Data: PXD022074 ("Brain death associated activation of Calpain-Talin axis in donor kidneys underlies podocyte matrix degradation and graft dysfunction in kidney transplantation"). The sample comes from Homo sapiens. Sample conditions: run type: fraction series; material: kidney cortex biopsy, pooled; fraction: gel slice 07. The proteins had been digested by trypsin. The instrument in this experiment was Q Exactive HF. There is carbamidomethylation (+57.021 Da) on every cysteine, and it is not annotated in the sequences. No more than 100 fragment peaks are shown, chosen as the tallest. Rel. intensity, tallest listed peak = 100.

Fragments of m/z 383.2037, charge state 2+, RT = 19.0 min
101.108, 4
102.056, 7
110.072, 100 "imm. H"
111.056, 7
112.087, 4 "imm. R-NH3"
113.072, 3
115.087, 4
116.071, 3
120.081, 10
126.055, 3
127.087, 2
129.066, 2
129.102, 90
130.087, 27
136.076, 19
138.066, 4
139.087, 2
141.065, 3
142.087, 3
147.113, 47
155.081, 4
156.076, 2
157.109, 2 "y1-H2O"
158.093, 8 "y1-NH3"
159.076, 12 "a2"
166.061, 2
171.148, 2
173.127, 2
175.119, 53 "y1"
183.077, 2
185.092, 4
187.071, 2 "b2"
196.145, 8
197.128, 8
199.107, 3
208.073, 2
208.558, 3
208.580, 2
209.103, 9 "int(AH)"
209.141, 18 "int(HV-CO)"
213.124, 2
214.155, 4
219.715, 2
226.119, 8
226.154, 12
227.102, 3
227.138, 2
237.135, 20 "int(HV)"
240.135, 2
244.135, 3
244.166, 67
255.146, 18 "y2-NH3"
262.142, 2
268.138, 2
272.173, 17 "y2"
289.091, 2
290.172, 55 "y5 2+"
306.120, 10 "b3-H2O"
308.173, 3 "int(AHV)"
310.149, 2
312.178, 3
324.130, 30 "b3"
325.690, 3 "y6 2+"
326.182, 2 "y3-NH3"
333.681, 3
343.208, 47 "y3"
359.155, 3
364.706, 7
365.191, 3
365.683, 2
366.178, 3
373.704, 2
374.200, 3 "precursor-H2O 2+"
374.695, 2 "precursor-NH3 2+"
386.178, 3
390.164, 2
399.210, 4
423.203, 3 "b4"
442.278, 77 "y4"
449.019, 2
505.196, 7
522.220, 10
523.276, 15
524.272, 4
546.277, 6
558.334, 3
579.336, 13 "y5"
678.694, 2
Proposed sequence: DAHVAPR 99%
Modified residues: none; Monoisotopic mass: 764.3929 Da; Mass error: -0.1 ppm; Bonds covered: 6 of 6; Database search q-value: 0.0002; Observed mass: 764.393 Da; Order not shown by the fragments: none